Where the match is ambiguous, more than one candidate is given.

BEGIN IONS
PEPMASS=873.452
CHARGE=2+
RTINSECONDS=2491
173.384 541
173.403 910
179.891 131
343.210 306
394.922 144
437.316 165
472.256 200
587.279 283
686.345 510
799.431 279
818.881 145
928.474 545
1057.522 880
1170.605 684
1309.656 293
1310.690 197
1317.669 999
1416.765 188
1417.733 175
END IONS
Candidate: ISEVFLEEIVDEPRA
Confidence: 0.99
Theoretical neutral mass: 1744.8883 Da; Backbone bonds with an ion: 9 of 14; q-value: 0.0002; Source protein: Putrescine importer PuuP (puuP2, A0A0D8FT12); Protein positions: 474-488; Organism: Ferrimicrobium acidiphilum
What each peak is: 343.210 (y3), 472.256 (y4), 587.279 (y5), 686.345 (y6), 799.431 (y7), 928.474 (y8), 1057.522 (y9), 1170.605 (y10), 1317.669 (y11)

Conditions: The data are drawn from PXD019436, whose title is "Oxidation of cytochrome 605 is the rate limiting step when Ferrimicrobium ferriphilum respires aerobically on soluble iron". Sampled organism(s): Ferrimicrobium acidiphilum DSM 19497. Experimental condition: run type: fraction series; strain: DSM 19497; material: cells; fraction: basic reverse phase fraction 07. Protease: trypsin. Fragmentation by HCD; spectra measured on Orbitrap Fusion.